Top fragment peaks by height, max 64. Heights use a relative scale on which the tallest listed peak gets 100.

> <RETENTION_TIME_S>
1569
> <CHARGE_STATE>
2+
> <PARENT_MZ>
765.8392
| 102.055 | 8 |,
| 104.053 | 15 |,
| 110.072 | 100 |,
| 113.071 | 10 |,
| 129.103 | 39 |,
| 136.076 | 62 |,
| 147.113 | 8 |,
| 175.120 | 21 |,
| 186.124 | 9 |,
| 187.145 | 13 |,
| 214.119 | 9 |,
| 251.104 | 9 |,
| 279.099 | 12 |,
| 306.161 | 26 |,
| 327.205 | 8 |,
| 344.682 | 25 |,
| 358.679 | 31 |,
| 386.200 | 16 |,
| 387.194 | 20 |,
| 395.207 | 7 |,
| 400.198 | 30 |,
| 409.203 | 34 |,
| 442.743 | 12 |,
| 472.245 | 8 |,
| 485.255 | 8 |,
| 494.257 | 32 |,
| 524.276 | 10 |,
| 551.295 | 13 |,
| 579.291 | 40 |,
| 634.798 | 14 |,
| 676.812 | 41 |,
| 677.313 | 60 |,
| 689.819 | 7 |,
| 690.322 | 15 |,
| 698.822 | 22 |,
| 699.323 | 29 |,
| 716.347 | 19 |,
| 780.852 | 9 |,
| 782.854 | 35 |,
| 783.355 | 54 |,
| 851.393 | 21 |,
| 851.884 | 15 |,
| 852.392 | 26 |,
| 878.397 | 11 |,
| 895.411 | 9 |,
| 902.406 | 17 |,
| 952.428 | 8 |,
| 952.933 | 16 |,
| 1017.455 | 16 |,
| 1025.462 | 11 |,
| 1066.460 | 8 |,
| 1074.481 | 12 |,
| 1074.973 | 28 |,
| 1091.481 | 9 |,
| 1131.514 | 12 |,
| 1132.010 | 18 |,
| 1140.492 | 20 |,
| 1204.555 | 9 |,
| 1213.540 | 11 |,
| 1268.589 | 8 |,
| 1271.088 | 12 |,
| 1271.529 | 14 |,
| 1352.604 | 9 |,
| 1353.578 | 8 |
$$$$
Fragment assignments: 147.113 [y1 +K]; 878.397 [y8]; 1025.462 [y9 +F]; 1140.492 [y10 +D]; 1268.589 [y11 +K]; 634.798 [y11 2+]; 129.103 [y1-H2O]; 102.055 [imm(E)]; 104.053 [imm(M)]
Best hit: MMKDFGMDAEDLK, probability 0.90
Mods: none | Monoisotopic mass: 1529.6564 Da | Error: +4.8 ppm | Intensity explained: 11% | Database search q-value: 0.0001

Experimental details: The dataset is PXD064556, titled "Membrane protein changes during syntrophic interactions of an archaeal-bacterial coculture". Species in the dataset: Nitratidesulfovibrio vulgaris str. Hildenborough and Methanococcus maripaludis S2. Sample details: material: whole cells; medium: CCMA medium, anaerobic, 37 °C; time: stationary phase. Cleavage enzyme: trypsin. The instrument in this experiment was Orbitrap Exploris 480; ions were fragmented by HCD.